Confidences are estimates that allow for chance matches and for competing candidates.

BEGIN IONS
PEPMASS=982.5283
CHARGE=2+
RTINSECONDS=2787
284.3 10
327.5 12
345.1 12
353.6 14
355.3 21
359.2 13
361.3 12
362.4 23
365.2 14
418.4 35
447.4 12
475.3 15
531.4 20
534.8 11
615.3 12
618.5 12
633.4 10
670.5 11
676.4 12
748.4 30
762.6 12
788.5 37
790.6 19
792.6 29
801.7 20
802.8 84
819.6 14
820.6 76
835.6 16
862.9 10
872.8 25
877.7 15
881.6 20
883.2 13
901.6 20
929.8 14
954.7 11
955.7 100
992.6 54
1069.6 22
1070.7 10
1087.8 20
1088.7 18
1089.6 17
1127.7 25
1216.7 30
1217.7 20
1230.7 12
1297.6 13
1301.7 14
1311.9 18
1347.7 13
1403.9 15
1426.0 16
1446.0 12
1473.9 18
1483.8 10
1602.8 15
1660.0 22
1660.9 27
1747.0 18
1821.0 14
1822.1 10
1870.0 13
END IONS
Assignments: 618.5 y5 | 788.5 y7 | 901.6 y8 | 1087.8 y10 | 1216.7 y11 | 1602.8 y15 | 362.4 b1 | 475.3 b2 | 633.4 b4 | 748.4 b5 | 877.7 b6 | 992.6 b7 | 1446.0 b12 | 955.7 y9-NH3 | 1069.6 y10-H2O | 615.3 b4-H2O | 447.4 a2 | 1070.7 y10-H2O M+1 | 1217.7 y11 M+1
Hits:
#1 (+304.21)-GLGTDEDAIIGVLAC(+57.02)R (confidence 99%)
Formula: C76[13C]7H142N23[15N]O28S | Cleavages seen: 10 of 15 | Protein match: Annexin A4 (Anxa4, P55260)

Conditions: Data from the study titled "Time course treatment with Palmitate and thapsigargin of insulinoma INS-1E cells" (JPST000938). Organism(s): Rattus rattus. Experimental condition: material: INS-1E insulinoma cells; strain: INS-1E. Digestion: trypsin. Instrument: LTQ Orbitrap Velos (fragmentation by CID). MS2 resolution: low (0.5 m/z tolerance).